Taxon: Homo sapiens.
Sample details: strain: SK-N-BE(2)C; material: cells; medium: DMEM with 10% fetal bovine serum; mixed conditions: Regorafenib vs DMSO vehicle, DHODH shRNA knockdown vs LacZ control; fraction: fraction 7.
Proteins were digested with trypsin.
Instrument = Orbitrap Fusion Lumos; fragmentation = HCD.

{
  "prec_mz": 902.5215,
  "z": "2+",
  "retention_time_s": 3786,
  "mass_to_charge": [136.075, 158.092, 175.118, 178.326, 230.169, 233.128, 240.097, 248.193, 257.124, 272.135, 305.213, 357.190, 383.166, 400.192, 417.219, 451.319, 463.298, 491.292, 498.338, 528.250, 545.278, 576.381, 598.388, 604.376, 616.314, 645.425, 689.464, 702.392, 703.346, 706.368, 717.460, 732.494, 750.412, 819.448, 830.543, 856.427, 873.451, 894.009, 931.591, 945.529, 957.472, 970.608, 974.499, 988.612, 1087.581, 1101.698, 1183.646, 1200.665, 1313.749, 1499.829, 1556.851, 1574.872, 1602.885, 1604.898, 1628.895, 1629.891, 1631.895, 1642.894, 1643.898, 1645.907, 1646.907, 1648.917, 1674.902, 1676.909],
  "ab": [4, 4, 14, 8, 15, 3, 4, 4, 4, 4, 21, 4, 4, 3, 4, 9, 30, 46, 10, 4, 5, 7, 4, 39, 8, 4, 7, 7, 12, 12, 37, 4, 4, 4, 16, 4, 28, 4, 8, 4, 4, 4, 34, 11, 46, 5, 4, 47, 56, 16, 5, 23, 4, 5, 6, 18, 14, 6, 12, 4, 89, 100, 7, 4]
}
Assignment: [+304.2071]-WLLLTGISAQQNR 99%
Molecular formula: C75[13C]7H135N21[15N]2O22 | Calculated monoisotopic mass: 1803.0328 Da | Error: -2.4 ppm | Share of listed intensity explained: 55% | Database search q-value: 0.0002 | Source protein: Clathrin heavy chain 1 (CLTC, Q00610) | Taxon: Homo sapiens | Neutral mass: 1803.028 Da | Order not shown by the fragments: Q11-N12
Marked peaks:
  158.092 y1-NH3
  175.118 y1
  257.124 int(QQ)
  272.135 y2-NH3
  305.213 tag ion
  400.192 y3-NH3
  417.219 y3
  463.298 a1
  491.292 b1
  528.250 y4-NH3
  545.278 y4
  576.381 a2
  604.376 b2
  616.314 y5
  689.464 a3
  703.346 y6
  717.460 b3
  830.543 b4
  856.427 y8-NH3
  873.451 y8
  894.009 precursor-NH3²⁺
  931.591 b5
  957.472 y9-NH3
  970.608 b6-H2O
  974.499 y9
  988.612 b6
  1087.581 y10
  1101.698 b7
  1183.646 y11-NH3
  1200.665 y11
  1313.749 y12